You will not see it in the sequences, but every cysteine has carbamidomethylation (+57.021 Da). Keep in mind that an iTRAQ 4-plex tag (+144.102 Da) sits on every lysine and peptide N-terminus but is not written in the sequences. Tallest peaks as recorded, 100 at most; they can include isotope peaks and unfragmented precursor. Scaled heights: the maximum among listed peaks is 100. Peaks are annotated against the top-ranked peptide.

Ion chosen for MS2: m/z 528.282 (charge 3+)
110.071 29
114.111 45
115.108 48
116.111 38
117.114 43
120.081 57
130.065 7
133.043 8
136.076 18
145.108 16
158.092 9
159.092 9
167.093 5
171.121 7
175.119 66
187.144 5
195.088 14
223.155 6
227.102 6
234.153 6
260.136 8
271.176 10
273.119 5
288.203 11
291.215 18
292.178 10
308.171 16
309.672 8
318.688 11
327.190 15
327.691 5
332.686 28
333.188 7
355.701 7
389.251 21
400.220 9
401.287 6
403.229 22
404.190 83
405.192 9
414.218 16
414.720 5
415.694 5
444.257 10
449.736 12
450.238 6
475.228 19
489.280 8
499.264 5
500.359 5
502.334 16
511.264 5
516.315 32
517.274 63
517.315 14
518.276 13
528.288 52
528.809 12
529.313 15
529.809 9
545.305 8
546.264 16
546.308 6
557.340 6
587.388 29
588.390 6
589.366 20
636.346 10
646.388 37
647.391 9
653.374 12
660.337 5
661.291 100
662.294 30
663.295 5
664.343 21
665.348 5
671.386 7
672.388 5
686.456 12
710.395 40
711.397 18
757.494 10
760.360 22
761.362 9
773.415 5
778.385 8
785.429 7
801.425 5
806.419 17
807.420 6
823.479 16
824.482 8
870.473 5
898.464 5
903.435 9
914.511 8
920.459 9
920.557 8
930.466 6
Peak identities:
661.291	b5
175.119	y1
115.108	tag reporter
114.111	tag reporter
117.114	tag reporter
710.395	y6
116.111	tag reporter
516.315	y4
662.294	b5 M+1
110.071	imm. H
760.360	b6
403.229	y3
475.228	b3
711.397	y6 M+1
145.108	intact tag
308.171	internal LGH
546.264	b4
823.479	y7
327.190	y5^2
517.315	y4 M+1
653.374	y5
636.346	y5-NH3
158.092	y1-NH3
761.362	b6 M+1
260.136	b1
824.482	y7 M+1
355.701	y6^2
930.466	b8
663.295	b5 M+2
327.691	y5^2 M+1
273.119	y2-NH3
First choice: DSQADVLGHILDR
Assignment confidence: 0.99
Competing matches: none close
Molecular formula: C64[13C]3H111N20[15N]O23; Monoisotopic mass: 1581.8233 Da; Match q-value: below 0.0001; Protein: X-ray radiation resistance-associated protein 1 (Xrra1, Q3U3V8); Protein positions: 75-87; Protein's organism: Mus musculus; Precursor neutral mass: 1581.824 Da

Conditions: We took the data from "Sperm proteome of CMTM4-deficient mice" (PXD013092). Species: Mus musculus. Recorded for this sample: material: sperm; itraq mix: Cmtm4 knockout and wild type. Digestion enzyme: trypsin. Spectra were acquired on Q Exactive.